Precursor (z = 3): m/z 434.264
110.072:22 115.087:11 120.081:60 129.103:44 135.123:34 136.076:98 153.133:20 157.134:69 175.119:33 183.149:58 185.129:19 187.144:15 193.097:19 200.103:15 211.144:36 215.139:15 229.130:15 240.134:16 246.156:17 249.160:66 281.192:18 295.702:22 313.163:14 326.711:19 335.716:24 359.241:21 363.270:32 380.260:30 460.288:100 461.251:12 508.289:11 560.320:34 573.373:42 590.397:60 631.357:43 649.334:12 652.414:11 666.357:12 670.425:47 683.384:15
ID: KQFGVAPLTIAR
Conf.: 99%
Alternatives: nothing close
Molecular formula: C60H101N17O15
Bonds covered: 8 of 11
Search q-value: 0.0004
Source protein: Collagen alpha-3(VI) chain (Col6a3, E9PWQ3)
Position in protein: 1357-1368
Measured neutral mass: 1299.770 Da
Termini: one end was not made by the enzyme
Order taken from the database: K1-G4
Peak identities: 460.288 y4, 120.081 b2-H2O 2+, 670.425 y6, 631.357 b6, 573.373 y5, 560.320 b5, 175.119 y1, 335.716 y6 2+, 359.241 y3, 326.711 y6-H2O 2+, 246.156 y2, 240.134 b2-NH3, 229.130 y2-NH3, 461.251 b4, 652.414 y6-H2O

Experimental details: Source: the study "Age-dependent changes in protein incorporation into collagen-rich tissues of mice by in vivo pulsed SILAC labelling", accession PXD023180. The sample derives from Mus musculus. Recorded for this sample: treatment: pulsed SILAC heavy lysine diet. Proteins were proteolysed with trypsin. Fragmentation was done with HCD.